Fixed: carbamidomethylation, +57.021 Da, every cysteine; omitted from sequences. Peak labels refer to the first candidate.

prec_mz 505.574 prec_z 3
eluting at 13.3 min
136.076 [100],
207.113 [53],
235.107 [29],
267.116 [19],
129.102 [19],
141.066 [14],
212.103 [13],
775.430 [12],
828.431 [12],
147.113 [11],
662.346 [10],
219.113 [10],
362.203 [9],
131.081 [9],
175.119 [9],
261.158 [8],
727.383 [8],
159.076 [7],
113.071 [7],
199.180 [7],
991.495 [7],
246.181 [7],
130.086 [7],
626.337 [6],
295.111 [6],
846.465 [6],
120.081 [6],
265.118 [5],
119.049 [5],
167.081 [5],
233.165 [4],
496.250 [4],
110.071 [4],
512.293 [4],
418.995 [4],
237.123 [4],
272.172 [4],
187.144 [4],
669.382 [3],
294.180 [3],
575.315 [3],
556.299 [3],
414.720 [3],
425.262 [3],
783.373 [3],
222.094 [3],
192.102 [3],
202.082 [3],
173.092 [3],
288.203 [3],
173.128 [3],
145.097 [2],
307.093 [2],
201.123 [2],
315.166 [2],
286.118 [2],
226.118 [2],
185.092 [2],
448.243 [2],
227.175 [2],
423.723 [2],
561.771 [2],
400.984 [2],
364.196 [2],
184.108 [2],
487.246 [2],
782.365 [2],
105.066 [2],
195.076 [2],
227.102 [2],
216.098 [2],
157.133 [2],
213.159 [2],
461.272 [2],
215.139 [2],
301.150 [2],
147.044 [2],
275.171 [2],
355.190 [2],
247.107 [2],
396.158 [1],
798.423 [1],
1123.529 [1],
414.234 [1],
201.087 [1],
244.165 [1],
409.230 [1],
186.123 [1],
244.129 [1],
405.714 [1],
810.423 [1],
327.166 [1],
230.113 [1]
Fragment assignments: y1 (175.119), y2 (288.203), y3 (425.262), y4 (512.293), y5 (626.337), y6 (727.383), y6(2+) (364.196), y7 (828.431), y7(2+) (414.720), y8 (991.495), y8(2+) (496.250), y9(2+) (561.771), b2 (159.076), b3 (230.113), y6-H2O(2+) (355.190), y7-H2O (810.423), y7-H2O(2+) (405.714), y8-H2O(2+) (487.246), b2-H2O (141.066), b3-H2O (212.103), a2 (131.081), int. MYT (396.158), Imm-H (110.071), Imm-Y (136.076)
Candidate: GTAYMYTTNSHLR
P(correct): 99%
PTMs: none; Molecular formula: C65H99N19O21S; Monoisotopic mass: 1513.6984 Da; Matched intensity: 39%; Cleavages seen: 11 of 12; Residues the ladder does not order: G1-T2
Looks chimeric with: YALSNVTNK/2 at m/z 505.27, with y1 (147.113), b2 (235.107), y2 (261.158), y3 (362.203), y4 (461.272), y5 (575.315), y6 (662.346), y7 (775.430), y8 (846.465)

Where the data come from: Proteins were subjected to digestion with trypsin. The peptide ions were fragmented by HCD; the mass spectrometer was Q Exactive.